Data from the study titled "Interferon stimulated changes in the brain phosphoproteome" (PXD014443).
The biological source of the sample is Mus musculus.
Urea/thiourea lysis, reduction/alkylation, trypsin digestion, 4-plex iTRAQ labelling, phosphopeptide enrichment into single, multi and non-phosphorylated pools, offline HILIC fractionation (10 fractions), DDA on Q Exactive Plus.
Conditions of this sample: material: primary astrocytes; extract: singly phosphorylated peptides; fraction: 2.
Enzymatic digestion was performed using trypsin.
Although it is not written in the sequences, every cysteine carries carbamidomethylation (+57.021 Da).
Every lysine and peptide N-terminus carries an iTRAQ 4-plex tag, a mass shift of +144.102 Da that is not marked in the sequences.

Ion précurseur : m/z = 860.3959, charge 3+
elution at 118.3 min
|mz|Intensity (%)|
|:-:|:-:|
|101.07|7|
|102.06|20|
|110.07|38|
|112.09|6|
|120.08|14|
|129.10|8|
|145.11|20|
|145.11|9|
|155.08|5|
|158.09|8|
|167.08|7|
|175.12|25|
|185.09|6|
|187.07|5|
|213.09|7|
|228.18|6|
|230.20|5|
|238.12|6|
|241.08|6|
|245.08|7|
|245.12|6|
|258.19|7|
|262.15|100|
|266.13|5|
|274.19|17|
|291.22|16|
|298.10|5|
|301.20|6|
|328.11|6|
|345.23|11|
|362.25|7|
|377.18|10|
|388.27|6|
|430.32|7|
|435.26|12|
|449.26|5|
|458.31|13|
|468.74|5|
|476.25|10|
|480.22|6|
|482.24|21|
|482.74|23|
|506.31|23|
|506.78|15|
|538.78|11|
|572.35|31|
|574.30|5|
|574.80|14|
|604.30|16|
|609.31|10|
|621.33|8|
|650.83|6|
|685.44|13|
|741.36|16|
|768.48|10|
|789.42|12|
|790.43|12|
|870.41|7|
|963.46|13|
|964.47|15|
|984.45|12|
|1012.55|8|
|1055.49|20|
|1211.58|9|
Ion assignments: 101.07 is Q immonium, 102.06 is E immonium, 110.07 is H immonium, 112.09 is R-NH3 immonium, 145.11 is cleaved tag, 158.09 is y1-NH3, 175.12 is y1, 187.07 is EG internal, 230.20 is a1, 245.08 is ED internal, 245.12 is y2-NH3, 258.19 is b1, 262.15 is y2, 266.13 is HQ internal, 345.23 is b2, 377.18 is y3, 430.32 is a3, 458.31 is b3, 476.25 is y4, 480.22 is HQVD internal, 572.35 is b4, 604.30 is y5, 685.44 is b5, 741.36 is y6, 768.48 is b6-H3PO4, 870.41 is y7, 984.45 is y8, 1012.55 is b8-H3PO4, 1055.49 is y9, 1211.58 is y11
Ranking:
1. LSINLT[Phospho]EDEEGVANEHQVDSR, 99%
Elemental formula: C100[13C]3H168N30[15N]O44P | Matched intensity: 57% | Bonds covered: 15 of 20 | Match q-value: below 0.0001 | Protein's organism: Mus musculus | Measured neutral mass: 2578.166 Da | Stretches of unproven order: T6-E10, G11-V12